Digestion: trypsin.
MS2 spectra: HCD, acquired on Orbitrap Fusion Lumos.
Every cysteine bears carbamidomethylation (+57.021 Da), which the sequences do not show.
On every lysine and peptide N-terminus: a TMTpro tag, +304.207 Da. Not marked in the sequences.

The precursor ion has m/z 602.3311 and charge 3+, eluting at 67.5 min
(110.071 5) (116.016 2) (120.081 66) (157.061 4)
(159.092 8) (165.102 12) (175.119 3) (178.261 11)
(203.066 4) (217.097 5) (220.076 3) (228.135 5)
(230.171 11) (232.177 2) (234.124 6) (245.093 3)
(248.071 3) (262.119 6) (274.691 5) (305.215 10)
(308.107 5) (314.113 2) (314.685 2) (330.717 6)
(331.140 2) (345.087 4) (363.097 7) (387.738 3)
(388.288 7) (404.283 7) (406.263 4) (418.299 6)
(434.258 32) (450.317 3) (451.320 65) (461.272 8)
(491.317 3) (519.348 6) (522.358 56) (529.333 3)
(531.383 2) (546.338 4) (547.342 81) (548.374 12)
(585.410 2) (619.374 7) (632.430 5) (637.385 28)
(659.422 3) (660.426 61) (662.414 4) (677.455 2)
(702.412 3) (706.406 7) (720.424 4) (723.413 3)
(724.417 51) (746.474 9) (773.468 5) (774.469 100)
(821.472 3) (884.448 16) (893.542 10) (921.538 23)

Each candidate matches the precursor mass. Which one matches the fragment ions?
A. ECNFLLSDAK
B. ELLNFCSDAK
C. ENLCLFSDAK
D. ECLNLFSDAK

B

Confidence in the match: secure
Explained peaks:
451.320 y1
522.358 y2
637.385 y3
724.417 y4
884.448 y5
434.258 b1
547.342 b2
660.426 b3
774.469 b4
921.538 b5
619.374 y3-H2O
706.406 y4-H2O
529.333 b2-H2O
406.263 a1
519.348 a2
632.430 a3
746.474 a4
893.542 a5
203.066 internal-SD
220.076 internal-CS-CO
228.135 internal-LN
234.124 internal-NF-CO
248.071 internal-CS
262.119 internal-NF
308.107 internal-FC
345.087 internal-CSD-H2O
363.097 internal-CSD
120.081 F immonium
305.215 cleaved tag